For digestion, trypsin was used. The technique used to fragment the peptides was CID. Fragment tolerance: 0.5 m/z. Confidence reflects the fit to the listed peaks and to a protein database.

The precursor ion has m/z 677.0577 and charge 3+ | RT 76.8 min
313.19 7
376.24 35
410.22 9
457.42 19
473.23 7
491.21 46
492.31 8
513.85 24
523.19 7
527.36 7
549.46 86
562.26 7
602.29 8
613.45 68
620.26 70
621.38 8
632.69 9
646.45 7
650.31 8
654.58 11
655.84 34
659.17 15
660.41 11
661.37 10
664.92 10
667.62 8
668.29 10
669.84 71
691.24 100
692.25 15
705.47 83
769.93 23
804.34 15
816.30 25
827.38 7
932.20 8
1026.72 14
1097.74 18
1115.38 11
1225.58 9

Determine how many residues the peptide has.
A total of 15 residues.

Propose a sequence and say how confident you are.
{"[+229.1629]-LLASSDPLAQIAEDK[+229.1629]": "secure, 99%"}

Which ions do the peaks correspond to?
376.24 y1
491.21 y2
620.26 y3
691.24 y4
804.34 y5
664.92 y10^2+
527.36 b3
816.30 b6
457.42 b7^2+
513.85 b8^2+
549.46 b9^2+
1225.58 b10
613.45 b10^2+
669.84 b11^2+
705.47 b12^2+
769.93 b13^2+
827.38 b14^2+
473.23 y2-H2O
602.29 y3-H2O
655.84 y10-H2O^2+
492.31 y2 13C
621.38 y3 13C
692.25 y4 13C

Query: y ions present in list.
y1, y2, y3, y4, y5 and y10.